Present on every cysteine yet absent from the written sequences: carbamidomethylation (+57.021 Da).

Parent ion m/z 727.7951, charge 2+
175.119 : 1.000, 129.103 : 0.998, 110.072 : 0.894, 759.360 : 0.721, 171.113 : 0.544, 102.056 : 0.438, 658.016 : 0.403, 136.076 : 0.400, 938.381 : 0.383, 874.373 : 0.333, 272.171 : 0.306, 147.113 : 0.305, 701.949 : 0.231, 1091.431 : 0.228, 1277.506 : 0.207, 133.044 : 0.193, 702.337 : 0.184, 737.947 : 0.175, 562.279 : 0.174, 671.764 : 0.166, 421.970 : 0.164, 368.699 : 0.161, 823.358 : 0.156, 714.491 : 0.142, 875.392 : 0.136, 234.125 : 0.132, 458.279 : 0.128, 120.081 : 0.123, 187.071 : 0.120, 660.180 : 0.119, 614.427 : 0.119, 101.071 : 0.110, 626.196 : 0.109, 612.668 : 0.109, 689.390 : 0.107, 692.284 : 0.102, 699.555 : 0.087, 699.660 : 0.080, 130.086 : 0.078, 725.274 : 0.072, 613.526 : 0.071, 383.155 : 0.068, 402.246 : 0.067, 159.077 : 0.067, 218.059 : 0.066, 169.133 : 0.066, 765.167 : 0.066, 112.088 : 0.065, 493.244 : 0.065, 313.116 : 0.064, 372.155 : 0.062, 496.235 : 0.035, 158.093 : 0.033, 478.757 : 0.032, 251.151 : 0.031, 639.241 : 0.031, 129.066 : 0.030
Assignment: IGEGCDGGM(ox)CQVR, probability 99%
Formula: C54H91N19O22S3 | Precursor error: +0.6 ppm | Matched intensity: 40% | Bonds covered: 6 of 12 | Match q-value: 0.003
Peak assignments: y_1 = 175.12, y_7-CH4SO = 759.36, b_2 = 171.11, imm E = 102.06, y_8 = 938.38, y_10-CH4SO = 1091.43, y_12-CH4SO = 1277.51, imm C(cam) = 133.04, y_6-CH4SO = 702.34, y_4 = 562.28, y_7 = 823.36, imm Q = 101.07, y_5-NH3 = 692.28, y_3 = 402.25, imm R-NH3 = 112.09, y_1-NH3 = 158.09

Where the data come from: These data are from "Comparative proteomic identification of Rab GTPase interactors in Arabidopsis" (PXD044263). Sample from Arabidopsis thaliana. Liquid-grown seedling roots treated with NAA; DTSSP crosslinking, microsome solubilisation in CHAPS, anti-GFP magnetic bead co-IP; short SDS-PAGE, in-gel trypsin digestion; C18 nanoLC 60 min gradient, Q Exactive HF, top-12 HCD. Experimental condition: strain: Col-0; material: roots; treatment: naphthyl acetic acid; dose: 5 µM; time: 3 days after treatment (17 days growth); medium: 0.3x Murashige and Skoog, 1% sucrose, liquid; extract: anti-GFP co-immunoprecipitation of crosslinked microsomes. The protease used was trypsin.